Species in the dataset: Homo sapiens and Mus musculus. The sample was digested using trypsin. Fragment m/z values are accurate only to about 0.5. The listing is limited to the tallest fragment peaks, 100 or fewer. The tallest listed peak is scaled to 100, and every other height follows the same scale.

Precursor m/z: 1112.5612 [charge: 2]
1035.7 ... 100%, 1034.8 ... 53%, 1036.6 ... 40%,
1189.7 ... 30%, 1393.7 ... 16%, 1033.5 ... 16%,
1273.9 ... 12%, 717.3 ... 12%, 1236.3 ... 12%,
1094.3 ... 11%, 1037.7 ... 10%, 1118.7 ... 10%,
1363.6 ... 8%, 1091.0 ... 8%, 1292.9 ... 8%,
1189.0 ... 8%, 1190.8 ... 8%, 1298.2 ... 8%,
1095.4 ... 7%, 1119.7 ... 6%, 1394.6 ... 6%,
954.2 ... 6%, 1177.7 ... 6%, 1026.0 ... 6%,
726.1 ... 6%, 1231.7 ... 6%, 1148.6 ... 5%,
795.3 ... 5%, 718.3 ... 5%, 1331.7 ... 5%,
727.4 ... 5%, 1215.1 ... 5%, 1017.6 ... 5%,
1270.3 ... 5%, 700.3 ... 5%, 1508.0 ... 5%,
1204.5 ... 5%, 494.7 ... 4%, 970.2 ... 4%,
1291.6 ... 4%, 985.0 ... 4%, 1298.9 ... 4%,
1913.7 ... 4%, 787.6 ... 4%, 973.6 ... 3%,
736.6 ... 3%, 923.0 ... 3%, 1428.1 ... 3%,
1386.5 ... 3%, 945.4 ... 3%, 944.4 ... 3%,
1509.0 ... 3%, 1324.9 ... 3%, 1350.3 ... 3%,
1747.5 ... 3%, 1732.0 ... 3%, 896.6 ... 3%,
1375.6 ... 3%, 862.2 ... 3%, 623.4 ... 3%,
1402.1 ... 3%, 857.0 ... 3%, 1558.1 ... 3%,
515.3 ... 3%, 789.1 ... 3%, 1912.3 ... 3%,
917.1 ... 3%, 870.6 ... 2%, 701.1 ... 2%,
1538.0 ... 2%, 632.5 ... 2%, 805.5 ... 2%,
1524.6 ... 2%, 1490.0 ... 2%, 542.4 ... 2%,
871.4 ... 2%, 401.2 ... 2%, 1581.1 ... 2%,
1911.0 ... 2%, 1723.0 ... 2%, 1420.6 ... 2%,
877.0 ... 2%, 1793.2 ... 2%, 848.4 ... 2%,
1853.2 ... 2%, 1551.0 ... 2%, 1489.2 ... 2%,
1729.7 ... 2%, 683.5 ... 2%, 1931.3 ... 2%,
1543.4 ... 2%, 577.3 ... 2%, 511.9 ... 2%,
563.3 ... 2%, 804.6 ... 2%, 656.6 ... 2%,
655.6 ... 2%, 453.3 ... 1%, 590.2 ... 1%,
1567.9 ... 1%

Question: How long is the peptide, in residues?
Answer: Residue count: 20.

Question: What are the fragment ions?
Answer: 623.4 y5; 736.6 y6; 1035.7 y9; 1177.7 y11; 1508.0 y14; 896.6 y17++; 1034.8 y19++; 717.3 b6; 1118.7 b10; 1189.7 b11; 1017.6 y9-H2O; 787.6 b7-NH3; 718.3 b6 isotope; 1036.6 y9 isotope; 1119.7 b10 isotope; 1190.8 b11 isotope; 1509.0 y14 isotope

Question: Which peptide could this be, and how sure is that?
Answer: [+43.0058]-LYIGNLSENAAPSDLESIFK (0.90)